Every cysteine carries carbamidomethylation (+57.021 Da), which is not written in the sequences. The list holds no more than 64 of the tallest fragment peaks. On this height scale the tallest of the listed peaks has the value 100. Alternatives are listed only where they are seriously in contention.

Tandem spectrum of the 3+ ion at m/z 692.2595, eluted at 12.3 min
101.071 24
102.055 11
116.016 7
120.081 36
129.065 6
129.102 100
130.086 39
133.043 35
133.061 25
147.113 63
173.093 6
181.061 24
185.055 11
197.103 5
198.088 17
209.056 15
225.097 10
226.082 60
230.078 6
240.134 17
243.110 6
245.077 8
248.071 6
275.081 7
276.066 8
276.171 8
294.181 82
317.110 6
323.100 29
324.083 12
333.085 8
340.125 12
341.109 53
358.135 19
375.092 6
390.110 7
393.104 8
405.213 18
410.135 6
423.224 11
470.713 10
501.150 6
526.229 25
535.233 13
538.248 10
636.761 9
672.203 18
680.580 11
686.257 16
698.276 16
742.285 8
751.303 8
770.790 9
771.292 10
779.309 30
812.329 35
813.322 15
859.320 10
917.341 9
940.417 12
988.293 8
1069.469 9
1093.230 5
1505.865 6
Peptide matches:
1. QNDCGDNSDEKNCDEFK - 0.99
PTMs: only the fixed ones; Formula: C79H119N25O37S2; Precursor error: -3.5 ppm; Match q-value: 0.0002; Protein match: Complement component C6 (CO6, C0H9G0); Position in protein: 161-177; Organism: Salmo salar; Neutral mass: 2073.757 Da; Order not fixed by the main ion series: Q1-N2, G5-D9
Interpreted peaks: 101.071 = a1 | 102.055 = E immonium | 120.081 = F immonium | 129.102 = y1-18 | 130.086 = y1-17 | 133.043 = C(cam) immonium | 147.113 = y1 | 225.097 = b2-18 | 226.082 = b2-17 | 230.078 = ND internal | 243.110 = b2 | 245.077 = DE internal | 248.071 = DC-28 internal | 275.081 = NC internal | 276.066 = DC internal | 276.171 = y2-18 | 294.181 = y2 | 317.110 = DNS internal | 333.085 = DCG internal | 340.125 = b3-18 | 341.109 = b3-17 | 358.135 = b3 | 390.110 = NDC internal | 405.213 = y3-18 | 423.224 = y3 | 470.713 = y7^2 | 526.229 = y8-18^2 | 535.233 = y8^2 | 538.248 = y4 | 672.203 = b6-18 | 686.257 = precursor-18^3 | 698.276 = y5 | 742.285 = y12-17^2 | 770.790 = y13-17^2 | 771.292 = y13-17^2 isotope | 779.309 = y13^2 | 812.329 = y6 | 859.320 = y14^2 | 940.417 = y7 | 988.293 = b9-18 | 1069.469 = y8

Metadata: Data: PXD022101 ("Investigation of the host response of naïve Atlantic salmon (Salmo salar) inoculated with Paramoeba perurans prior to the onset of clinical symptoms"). The material is from Salmo salar. Recorded for this sample: material: blood serum. The peptides come from proteins digested with trypsin. The mass spectrometer used was Q Exactive, with HCD as the fragmentation method.